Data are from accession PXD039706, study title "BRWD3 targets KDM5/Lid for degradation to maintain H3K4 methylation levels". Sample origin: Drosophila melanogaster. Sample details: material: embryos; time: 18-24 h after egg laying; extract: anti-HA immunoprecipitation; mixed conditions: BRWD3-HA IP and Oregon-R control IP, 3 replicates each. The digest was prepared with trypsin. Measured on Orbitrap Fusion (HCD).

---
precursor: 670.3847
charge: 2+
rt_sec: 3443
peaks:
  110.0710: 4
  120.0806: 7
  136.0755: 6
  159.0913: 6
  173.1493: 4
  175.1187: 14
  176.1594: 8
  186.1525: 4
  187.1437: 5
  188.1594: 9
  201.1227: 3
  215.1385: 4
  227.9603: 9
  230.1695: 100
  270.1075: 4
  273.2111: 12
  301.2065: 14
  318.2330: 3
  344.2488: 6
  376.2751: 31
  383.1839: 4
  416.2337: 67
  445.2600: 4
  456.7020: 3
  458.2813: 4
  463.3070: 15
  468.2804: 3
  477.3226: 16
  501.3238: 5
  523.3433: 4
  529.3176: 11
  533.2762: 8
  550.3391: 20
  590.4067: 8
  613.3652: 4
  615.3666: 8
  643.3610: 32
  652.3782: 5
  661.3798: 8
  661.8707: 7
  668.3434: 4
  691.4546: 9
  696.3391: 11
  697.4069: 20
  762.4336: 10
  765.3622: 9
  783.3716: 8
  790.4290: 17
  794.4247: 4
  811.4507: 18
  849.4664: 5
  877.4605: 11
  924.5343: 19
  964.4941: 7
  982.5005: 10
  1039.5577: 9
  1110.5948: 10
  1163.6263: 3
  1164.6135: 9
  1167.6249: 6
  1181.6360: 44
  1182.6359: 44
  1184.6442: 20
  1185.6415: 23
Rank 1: [TMT6plex]-ADLNFSSK[TMT6plex]
Confidence in the match: firm, 99%
Molecular formula: C54[13C]8H100N12[15N]2O18 | Calculated monoisotopic mass: 1338.7549 Da | Mass error: -0.0 ppm | Backbone bonds with an ion: 7 of 7 | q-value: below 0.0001
Annotated peaks: 376.2751: y1, 463.3070: y2, 550.3391: y3, 697.4069: y4, 811.4507: y5, 924.5343: y6, 1039.5577: y7, 301.2065: b1, 416.2337: b2, 529.3176: b3, 643.3610: b4, 790.4290: b5, 877.4605: b6, 964.4941: b7, 794.4247: y5-NH3, 273.2111: a1, 501.3238: a3, 615.3666: a4, 762.4336: a5, 849.4664: a6, 661.3798: prec-H2O++, 661.8707: prec-NH3++, 120.0806: Imm-F, 230.1695: cleaved tag